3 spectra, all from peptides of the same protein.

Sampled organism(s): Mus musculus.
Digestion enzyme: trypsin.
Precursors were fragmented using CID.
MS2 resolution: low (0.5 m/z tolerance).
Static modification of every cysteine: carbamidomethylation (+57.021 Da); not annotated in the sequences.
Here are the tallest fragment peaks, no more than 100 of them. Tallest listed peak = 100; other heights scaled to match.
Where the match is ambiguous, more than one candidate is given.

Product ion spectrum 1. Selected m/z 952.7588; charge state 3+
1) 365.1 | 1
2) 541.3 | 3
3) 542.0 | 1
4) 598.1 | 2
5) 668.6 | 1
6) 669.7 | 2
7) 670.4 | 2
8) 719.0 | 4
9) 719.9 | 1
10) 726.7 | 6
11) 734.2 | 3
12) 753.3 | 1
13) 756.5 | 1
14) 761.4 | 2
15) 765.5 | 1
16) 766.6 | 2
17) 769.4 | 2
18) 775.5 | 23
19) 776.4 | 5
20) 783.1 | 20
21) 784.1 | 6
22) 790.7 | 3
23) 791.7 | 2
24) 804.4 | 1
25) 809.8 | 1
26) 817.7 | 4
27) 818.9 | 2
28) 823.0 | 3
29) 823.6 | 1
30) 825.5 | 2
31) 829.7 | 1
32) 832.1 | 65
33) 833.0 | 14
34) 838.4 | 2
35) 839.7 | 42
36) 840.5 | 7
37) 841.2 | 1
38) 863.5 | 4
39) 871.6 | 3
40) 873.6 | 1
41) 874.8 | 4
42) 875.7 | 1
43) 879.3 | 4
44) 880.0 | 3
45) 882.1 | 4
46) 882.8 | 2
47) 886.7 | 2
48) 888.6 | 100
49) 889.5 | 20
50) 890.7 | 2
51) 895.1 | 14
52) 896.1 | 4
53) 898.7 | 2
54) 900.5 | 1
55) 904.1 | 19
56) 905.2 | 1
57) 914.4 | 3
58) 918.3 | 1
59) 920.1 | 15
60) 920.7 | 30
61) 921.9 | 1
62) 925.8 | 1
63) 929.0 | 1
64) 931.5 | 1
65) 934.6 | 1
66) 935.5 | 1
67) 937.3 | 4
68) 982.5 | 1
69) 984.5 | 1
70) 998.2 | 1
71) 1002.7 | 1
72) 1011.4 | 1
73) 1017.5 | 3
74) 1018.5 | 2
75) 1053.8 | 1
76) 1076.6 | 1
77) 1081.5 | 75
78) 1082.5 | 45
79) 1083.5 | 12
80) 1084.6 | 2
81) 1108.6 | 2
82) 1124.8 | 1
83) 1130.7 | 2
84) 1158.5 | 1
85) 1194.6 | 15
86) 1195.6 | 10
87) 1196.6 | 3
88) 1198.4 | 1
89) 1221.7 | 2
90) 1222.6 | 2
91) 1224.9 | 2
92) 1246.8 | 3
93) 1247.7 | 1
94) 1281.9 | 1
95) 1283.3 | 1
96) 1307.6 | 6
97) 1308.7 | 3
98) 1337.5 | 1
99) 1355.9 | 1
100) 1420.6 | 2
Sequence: RRS[Phospho]LGDMS[Phospho]DEELLLPIDDYLAM[Oxidation]K
Certainty: 99%
Other possibilities: nothing close
Identified fragments: 719.0 (b11²⁺); 726.7 (b12-H3PO4²⁺); 775.5 (y13²⁺ or b12²⁺); 783.1 (b13-H3PO4²⁺); 832.1 (b13²⁺); 839.7 (b14-H3PO4²⁺ or y14²⁺); 888.6 (b14²⁺); 895.1 (y22-H2O³⁺ or y22-NH3³⁺); 904.1 (b22³⁺); 920.1 (parent-H3PO4³⁺); 1081.5 (y9); 1082.5 (y9+i); 1194.6 (y10); 1195.6 (y10+i); 1246.8 (b20²⁺)

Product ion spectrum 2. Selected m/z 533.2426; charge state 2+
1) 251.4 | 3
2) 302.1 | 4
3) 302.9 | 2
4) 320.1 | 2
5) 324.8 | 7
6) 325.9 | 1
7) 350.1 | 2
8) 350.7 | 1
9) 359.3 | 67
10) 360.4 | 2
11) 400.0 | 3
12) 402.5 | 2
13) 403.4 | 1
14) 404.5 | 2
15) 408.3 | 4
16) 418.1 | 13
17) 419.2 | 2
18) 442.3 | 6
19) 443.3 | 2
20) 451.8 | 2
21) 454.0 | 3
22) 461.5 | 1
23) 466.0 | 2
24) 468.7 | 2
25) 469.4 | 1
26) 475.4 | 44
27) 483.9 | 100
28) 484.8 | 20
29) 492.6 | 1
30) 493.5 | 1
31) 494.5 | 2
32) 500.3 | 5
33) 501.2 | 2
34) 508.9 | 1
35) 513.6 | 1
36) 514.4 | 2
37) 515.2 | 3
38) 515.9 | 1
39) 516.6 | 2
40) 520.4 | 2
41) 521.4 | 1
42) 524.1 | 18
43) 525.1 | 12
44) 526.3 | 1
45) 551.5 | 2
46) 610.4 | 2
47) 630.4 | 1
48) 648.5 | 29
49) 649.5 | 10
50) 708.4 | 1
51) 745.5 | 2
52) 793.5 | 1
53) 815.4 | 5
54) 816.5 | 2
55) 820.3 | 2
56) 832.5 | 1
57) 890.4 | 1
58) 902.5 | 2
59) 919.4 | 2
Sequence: YSS[Phospho]PPAHVK
Certainty: 99%
Other possibilities: nothing close
Identified fragments: 324.8 (y6²⁺); 359.3 (y7-H3PO4²⁺); 400.0 (b3-H2O); 408.3 (y7²⁺); 418.1 (b3); 419.2 (b3+i); 451.8 (y8²⁺); 483.9 (parent-H3PO4²⁺); 515.2 (b4); 524.1 (parent-H2O²⁺); 648.5 (y6); 649.5 (y6+i); 815.4 (y7); 816.5 (y7+i); 919.4 (b8)

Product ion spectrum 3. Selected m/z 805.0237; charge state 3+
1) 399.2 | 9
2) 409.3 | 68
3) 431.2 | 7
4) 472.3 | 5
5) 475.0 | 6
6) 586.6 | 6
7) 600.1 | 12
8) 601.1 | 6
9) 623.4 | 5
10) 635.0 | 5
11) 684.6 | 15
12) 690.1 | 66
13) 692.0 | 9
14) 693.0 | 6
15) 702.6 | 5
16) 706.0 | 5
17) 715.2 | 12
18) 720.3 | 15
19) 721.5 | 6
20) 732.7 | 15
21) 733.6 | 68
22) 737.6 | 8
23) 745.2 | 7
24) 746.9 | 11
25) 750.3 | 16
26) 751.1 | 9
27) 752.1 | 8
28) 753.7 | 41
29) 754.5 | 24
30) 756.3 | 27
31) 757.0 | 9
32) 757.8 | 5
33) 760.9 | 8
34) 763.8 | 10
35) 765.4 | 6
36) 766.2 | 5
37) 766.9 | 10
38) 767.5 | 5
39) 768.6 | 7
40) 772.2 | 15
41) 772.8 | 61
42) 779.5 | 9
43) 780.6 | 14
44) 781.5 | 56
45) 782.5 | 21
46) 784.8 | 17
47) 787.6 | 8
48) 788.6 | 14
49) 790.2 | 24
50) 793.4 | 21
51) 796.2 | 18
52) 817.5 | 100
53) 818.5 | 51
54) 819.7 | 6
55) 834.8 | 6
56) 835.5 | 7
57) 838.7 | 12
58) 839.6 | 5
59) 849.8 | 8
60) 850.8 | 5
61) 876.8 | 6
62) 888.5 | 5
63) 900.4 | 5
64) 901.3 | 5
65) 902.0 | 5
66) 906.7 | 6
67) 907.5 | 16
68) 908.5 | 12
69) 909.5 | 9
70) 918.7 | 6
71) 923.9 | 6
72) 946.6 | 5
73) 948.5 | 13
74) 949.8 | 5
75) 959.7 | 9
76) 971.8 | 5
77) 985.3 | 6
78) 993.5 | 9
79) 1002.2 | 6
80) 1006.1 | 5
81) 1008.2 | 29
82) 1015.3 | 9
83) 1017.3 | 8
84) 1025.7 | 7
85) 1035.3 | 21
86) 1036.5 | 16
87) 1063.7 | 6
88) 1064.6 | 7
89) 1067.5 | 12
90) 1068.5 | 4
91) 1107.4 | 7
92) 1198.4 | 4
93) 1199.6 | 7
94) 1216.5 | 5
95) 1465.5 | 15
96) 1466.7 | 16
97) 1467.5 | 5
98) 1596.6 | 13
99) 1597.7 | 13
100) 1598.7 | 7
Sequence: AEPTPS[Phospho]PQFPFADMPPPDTYK
Certainty: 95%
Other possibilities: nothing close
Identified fragments: 399.2 (b4); 409.3 (y7²⁺); 623.4 (y5); 684.6 (b13-H3PO4²⁺); 690.1 (y12²⁺); 720.3 (y6); 733.6 (b13²⁺); 750.3 (b14-H3PO4²⁺); 763.8 (y13²⁺); 772.8 (parent-H3PO4³⁺); 817.5 (y7); 818.5 (y7+i); 888.5 (b8); 948.5 (y8); 959.7 (y16²⁺); 1008.2 (y17²⁺); 1017.3 (b9-H2O); 1035.3 (b9); 1036.5 (b9+i); 1465.5 (b13); 1466.7 (b13+i); 1596.6 (b14); 1597.7 (b14+i)

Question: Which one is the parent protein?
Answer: Titin (Ttn, A2ASS6).